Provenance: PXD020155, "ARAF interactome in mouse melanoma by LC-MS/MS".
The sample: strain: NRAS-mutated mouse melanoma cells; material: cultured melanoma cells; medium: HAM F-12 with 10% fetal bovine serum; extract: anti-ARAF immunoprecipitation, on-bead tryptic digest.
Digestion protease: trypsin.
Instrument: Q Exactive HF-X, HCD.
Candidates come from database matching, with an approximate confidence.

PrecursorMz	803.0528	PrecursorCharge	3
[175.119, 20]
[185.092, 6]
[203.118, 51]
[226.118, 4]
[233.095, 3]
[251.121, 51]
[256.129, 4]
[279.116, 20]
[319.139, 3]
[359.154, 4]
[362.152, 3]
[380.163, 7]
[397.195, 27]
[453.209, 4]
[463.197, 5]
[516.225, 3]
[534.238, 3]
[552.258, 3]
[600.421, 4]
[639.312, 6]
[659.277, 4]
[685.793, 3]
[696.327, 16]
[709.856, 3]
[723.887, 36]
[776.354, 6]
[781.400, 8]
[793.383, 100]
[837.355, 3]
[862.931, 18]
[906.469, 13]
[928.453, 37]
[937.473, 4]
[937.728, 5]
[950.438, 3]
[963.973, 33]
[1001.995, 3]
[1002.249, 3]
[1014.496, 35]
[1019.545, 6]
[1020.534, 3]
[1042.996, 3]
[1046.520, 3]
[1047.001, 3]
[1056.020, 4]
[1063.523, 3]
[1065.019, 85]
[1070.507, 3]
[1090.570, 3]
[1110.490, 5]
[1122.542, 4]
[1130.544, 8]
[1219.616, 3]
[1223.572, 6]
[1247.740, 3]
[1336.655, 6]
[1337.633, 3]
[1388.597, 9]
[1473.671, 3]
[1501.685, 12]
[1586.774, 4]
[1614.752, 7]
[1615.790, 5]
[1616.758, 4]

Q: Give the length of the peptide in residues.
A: 21 residues.

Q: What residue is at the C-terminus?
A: The residue is arginine (R).

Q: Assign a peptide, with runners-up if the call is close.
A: FMTTAMYDAREAIIPGSVYDR 99%

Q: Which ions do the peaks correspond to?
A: 793.383 is y7; 1065.019 is y19++; 251.121 is a2; 723.887 is y13++; 1014.496 is y18++; 963.973 is y17++; 397.195 is y7++; 279.116 is b2; 175.119 is y1; 862.931 is y15++; 696.327 is y6; 906.469 is y8; 1501.685 is b13; 1388.597 is b12; 781.400 is y14++; 1130.544 is y20++; 1614.752 is b14; 380.163 is b3; 776.354 is y7-NH3; 1019.545 is y9; 639.312 is y5; 463.197 is b4-H2O; 1586.774 is a14; 659.277 is b11++; 453.209 is y3; 1056.020 is y19-H2O++; 362.152 is b3-H2O; 534.238 is b5-H2O; 1219.616 is y11; 685.793 is b12-H2O++; 233.095 is MT internal

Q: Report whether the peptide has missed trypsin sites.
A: 1; cleavage was missed after R10.

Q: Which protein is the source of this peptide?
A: Regulator of nonsense transcripts 1 (Upf1, Q9EPU0), residues 935 to 955.